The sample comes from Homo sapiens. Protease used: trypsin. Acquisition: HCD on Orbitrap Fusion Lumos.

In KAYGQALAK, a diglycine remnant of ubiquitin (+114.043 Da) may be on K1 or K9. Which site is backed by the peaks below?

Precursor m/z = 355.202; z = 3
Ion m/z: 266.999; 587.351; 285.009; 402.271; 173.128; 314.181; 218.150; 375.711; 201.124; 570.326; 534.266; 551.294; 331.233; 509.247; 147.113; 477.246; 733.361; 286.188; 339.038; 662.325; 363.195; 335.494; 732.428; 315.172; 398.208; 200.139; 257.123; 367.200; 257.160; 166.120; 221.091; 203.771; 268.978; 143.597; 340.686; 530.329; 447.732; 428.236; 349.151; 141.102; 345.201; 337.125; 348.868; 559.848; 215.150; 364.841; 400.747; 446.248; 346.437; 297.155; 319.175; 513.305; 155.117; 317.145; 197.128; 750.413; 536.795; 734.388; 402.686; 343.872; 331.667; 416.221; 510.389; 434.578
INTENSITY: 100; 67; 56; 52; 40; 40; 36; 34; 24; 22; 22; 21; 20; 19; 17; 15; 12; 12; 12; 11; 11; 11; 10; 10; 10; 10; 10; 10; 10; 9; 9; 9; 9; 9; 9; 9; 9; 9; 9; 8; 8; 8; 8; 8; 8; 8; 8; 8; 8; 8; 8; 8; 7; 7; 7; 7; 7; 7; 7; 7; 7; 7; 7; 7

K1 accounts for y2 at 218.150, y4 at 402.271 and y6 at 587.351, which K9 cannot do. It sits on K1: K[GG]AYGQALAK.

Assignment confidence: 99%
What each peak is:
587.351,y6
402.271,y4
314.181,b2
218.150,y2
375.711,y7^2
201.124,y2-NH3
570.326,y6-NH3
534.266,b4
331.233,y3
147.113,y1
477.246,b3
733.361,b6
286.188,a2
662.325,b5
200.139,y2-H2O
257.123,int(GQA)
367.200,y7-NH3^2
166.120,y3^2
221.091,int(YG)
530.329,y5
349.151,int(YGQ)
215.150,a1
297.155,b2-NH3
513.305,y5-NH3
750.413,y7
331.667,b5^2